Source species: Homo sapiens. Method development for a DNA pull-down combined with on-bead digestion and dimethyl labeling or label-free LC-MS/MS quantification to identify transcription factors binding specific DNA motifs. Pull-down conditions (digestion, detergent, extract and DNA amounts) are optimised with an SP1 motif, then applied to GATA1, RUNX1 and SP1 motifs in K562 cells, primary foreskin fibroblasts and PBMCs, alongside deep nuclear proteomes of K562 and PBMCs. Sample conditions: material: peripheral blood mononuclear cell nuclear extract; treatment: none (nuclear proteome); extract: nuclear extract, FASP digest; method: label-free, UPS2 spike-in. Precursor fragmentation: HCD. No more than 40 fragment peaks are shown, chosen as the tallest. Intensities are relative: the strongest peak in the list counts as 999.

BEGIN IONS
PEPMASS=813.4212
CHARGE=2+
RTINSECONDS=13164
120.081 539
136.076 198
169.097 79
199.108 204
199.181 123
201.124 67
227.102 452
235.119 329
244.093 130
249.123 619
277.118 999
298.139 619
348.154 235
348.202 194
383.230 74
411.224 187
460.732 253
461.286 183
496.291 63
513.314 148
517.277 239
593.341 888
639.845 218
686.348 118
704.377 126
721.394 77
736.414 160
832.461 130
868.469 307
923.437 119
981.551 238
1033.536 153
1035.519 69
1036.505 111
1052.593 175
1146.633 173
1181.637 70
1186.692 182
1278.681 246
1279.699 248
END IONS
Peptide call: FEAPEALFQPHLIN
How sure: firm, 99%
PTMs: none
Formula: C77H112N18O21
Calculated monoisotopic mass: 1624.8249 Da
Explained intensity: 74%
Backbone bonds with an ion: 9 of 13
Protein: Actin-related protein 2 (ACTR2, P61160)
Neutral mass: 1624.828 Da
Fragment ions: 120.081 [immonium F], 169.097 [int(AP)], 199.108 [int(PE-28)], 227.102 [int(PE)], 235.119 [int(PH)], 249.123 [a2], 277.118 [b2], 298.139 [int(EAP)], 348.154 [b3], 348.202 [int(PHL)], 411.224 [int(PEAL)], 461.286 [int(PHLI)], 496.291 [y4], 593.341 [y5], 639.845 [y11^2+], 686.348 [int(PEALFQ)], 704.377 [y6-17], 721.394 [y6], 868.469 [y7], 981.551 [y8], 1052.593 [y9], 1181.637 [y10], 1278.681 [y11]